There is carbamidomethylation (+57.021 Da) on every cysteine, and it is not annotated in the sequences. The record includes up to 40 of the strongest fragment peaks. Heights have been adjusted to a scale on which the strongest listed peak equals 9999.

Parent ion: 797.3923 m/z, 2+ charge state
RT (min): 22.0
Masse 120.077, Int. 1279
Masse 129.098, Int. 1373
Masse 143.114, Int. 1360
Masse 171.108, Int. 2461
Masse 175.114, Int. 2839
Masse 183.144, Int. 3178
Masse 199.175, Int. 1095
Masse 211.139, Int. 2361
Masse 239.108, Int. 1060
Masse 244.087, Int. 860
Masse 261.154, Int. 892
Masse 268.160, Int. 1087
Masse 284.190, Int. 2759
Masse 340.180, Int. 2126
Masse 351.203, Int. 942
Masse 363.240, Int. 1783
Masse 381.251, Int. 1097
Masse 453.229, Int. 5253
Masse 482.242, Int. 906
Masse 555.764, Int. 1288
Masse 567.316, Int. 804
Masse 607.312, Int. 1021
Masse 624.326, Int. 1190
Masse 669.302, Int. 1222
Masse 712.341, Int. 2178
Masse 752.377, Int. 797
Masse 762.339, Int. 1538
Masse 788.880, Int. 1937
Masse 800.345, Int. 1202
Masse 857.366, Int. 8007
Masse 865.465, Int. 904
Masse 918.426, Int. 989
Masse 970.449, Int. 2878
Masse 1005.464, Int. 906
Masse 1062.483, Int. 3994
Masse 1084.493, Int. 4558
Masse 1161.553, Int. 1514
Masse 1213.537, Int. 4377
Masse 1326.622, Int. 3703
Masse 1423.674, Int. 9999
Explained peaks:
  363.24 b3-H2O
  381.25 b3
  453.23 y3
  567.32 int PLENL
  607.31 b5-NH3
  669.30 y5
  712.34 y12++
  788.88 precursor-NH3++
  800.35 y6
  857.37 y7
  970.45 y8
  1084.49 y9
  1213.54 y10
  1326.62 y11
  1423.67 y12
Matches:
1) [Acetyl]-KPLENLGMTDMFR, 90%
Molecular formula: C69H112N18O21S2; Theoretical neutral mass: 1592.7691 Da; Error: +0.6 ppm; Intensity explained: 56%; Bond coverage: 9 of 12; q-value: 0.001; Source protein: Plasminogen activator inhibitor 1 (SERPINE1, P05121); Residues: 311-323; Observed mass: 1592.770 Da

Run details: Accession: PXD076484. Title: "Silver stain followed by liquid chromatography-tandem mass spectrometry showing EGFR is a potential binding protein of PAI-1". Sample organism: Homo sapiens. The sample: strain: Panc-1; material: pancreatic ductal adenocarcinoma cells; treatment: pull-down with bait Flag-PAI-1; extract: anti-Flag immunoprecipitate. Proteolytic enzyme: trypsin. The measurements used Q Exactive Plus as the mass spectrometer and HCD for fragmentation.